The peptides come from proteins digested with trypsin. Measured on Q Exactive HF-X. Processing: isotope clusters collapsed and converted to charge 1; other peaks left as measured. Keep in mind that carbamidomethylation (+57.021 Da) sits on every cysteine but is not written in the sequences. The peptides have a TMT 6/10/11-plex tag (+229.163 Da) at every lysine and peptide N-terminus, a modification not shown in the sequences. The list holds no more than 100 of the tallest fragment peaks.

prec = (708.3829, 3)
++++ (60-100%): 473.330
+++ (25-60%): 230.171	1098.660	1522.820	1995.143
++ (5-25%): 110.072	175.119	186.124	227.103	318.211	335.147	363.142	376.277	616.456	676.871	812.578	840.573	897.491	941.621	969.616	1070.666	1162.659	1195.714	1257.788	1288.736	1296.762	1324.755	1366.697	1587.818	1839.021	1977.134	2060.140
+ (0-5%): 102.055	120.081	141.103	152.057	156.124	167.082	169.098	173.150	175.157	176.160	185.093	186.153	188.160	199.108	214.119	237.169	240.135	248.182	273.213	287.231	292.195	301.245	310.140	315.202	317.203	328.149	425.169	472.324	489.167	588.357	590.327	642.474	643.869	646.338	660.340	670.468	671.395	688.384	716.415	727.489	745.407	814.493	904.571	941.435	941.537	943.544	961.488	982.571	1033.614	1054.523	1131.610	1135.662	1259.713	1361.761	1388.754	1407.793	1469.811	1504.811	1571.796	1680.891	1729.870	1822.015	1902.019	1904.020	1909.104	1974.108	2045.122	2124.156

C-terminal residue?
K, lysine.

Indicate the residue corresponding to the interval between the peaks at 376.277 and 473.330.
gap=97.053; residue=proline (P); residue mass=97.053

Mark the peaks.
{"376.28": "y1+", "473.33": "y2+", "237.17": "y2++", "588.36": "y3+", "961.49": "y6+", "904.57": "b4+", "1033.61": "b5+", "1162.66": "b6+", "1259.71": "b7+", "1388.75": "b8+", "671.40": "y4-CH4SO+", "897.49": "y6-CH4SO+", "670.47": "b2-CH4SO+", "727.49": "b3-CH4SO+", "840.57": "b4-CH4SO+", "969.62": "b5-CH4SO+", "1098.66": "b6-CH4SO+", "1195.71": "b7-CH4SO+", "1324.76": "b8-CH4SO+", "1729.87": "b11-H2O+", "489.17": "internal-PEM(+15.99)D", "102.06": "imm. E", "230.17": "cleaved tag"}

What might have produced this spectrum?
M(+15.99)KGLEEPEM(+15.99)DPK
Probability: 99%

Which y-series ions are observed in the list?
y1, y2, y3 and y6.

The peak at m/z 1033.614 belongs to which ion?
The peak at m/z 1033.614 belongs to b5+, i.e. the first 5 residues (MKGLE), charge 1+.